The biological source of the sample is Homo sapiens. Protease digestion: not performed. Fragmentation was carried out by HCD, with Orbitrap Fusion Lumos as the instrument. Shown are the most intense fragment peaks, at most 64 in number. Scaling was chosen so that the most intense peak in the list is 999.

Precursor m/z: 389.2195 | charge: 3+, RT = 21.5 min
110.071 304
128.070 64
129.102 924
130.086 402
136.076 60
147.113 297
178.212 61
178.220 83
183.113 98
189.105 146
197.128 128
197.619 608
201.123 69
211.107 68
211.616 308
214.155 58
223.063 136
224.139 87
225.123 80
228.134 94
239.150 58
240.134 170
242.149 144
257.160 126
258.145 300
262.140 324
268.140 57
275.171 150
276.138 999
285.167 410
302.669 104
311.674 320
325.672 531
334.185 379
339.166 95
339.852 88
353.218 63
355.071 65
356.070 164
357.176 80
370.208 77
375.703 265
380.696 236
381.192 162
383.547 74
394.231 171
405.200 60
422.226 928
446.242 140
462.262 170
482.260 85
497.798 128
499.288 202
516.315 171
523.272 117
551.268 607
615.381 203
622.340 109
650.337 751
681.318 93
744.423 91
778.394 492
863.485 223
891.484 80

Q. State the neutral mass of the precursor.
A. 1164.637 Da, obtained as 3 × (m/z − 1.00728).

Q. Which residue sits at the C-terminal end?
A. Lysine, symbol K.

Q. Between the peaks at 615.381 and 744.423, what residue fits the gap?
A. Delta = 129.042; match: glutamate (E) (residue mass 129.043).

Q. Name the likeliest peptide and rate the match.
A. RQHEVQLQK
Certainty: near certain, 99%

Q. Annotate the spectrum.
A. 110.071 -> immonium H | 129.102 -> y1-H2O | 130.086 -> y1-NH3 | 147.113 -> y1 | 211.616 -> b3++ | 214.155 -> int. QL-CO | 228.134 -> int. VQ | 242.149 -> int. QL | 257.160 -> y2-H2O | 258.145 -> y2-NH3 | 268.140 -> b2-NH3 | 275.171 -> y2 | 276.138 -> b4++ | 285.167 -> b2 | 325.672 -> b5++ | 339.166 -> int. EVQ-H2O | 357.176 -> int. EVQ | 370.208 -> int. QLQ | 380.696 -> b6-H2O++ | 383.547 -> parent-NH3+++ | 394.231 -> a3 | 405.200 -> b3-NH3 | 422.226 -> b3 | 446.242 -> b7++ | 499.288 -> y4-NH3 | 516.315 -> y4 | 523.272 -> a4 | 551.268 -> b4 | 615.381 -> y5 | 622.340 -> a5 | 650.337 -> b5 | 744.423 -> y6 | 778.394 -> b6 | 863.485 -> a7 | 891.484 -> b7

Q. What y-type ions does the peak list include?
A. y1, y2, y4, y5 and y6.